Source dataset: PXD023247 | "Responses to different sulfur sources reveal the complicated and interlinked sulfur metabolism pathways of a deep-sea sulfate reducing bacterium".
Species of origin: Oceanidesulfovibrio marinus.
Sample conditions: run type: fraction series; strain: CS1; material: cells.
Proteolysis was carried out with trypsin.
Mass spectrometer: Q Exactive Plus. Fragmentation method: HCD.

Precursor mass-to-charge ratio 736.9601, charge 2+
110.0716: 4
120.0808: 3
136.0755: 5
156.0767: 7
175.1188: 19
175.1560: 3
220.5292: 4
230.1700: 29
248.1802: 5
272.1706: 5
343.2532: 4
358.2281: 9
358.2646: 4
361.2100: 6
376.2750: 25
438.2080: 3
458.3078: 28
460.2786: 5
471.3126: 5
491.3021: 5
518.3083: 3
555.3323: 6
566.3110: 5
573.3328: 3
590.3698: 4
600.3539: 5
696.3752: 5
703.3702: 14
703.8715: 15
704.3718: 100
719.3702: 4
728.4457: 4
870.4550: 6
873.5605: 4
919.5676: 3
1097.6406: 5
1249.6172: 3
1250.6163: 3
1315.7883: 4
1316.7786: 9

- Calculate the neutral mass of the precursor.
  1471.906 Da, obtained as 2 × (m/z − 1.00728).

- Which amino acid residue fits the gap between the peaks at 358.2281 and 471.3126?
  The gap is 113.0845, which matches leucine or isoleucine (L/I), residue mass 113.0841.

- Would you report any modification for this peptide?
  Yes, it bears a TMT 6/10/11-plex tag on the N-terminus and a TMT 6/10/11-plex tag on K9.

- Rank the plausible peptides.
  [+229.1629]-QIEGLLVDK[+229.1629], very high, 99%

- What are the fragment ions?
  230.1700 is intact tag | 358.2281 is b1 | 358.2646 is y1-H2O | 376.2750 is y1 | 471.3126 is b2 | 491.3021 is y2 | 590.3698 is y3 | 600.3539 is b3 | 728.4457 is prec-NH3++ | 873.5605 is y6 | 1097.6406 is b8

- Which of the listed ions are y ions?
  y1, y2, y3 and y6.

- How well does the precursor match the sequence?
  Against the calculated m/z of 736.9581, the error is +2.8 ppm.

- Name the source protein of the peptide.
  Phenylalanine--tRNA ligase alpha subunit (pheS, A0ABX6NIE3), residues 212 to 220.

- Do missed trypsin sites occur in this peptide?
  No.